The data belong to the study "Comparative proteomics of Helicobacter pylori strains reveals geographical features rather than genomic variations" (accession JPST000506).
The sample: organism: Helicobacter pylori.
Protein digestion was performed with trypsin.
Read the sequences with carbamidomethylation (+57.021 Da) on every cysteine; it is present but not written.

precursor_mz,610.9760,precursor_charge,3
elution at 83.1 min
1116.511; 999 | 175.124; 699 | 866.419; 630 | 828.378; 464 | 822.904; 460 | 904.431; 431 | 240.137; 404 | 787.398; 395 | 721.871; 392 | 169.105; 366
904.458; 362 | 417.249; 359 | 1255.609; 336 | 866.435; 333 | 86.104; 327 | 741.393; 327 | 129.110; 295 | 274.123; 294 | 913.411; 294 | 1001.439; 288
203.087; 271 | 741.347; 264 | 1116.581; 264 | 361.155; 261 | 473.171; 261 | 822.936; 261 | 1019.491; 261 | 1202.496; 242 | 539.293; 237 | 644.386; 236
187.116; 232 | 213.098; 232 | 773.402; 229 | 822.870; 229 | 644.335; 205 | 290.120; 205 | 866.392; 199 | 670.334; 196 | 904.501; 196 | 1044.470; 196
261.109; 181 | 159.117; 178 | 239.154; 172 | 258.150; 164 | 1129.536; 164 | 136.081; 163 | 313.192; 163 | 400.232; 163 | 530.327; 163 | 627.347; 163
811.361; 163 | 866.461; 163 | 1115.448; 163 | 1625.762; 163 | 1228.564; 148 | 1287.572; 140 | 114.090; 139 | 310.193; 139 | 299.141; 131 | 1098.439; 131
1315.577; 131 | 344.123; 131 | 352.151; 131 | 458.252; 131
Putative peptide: VSAMAVRPDMENILER
Confidence: almost certain, 99%
Modified residues: none
Formula: C76H131N23O25S2
Calculated mass: 1829.9128 Da
Error: -3.6 ppm
Explained intensity: 47%
Measured neutral mass: 1829.906 Da
Stretches of unproven order: A5-R7, L14-E15
Labelled peaks: 159.117: a2, 175.124: y1, 240.137: b3-H2O, 258.150: b3, 274.123: internal AMA, 290.120: internal SAM, 344.123: internal PDM, 361.155: internal SAMA, 400.232: y3-NH3, 417.249: y3, 458.252: internal MAVR, 473.171: internal PDME, 530.327: y4, 627.347: y5-NH3, 644.386: y5, 721.871: y12^2, 773.402: y6, 787.398: y13^2, 822.904: y14^2, 866.435: y15^2, 904.458: y7, 1001.439: y8-H2O, 1019.491: y8, 1116.511: y9, 1255.609: y10-NH3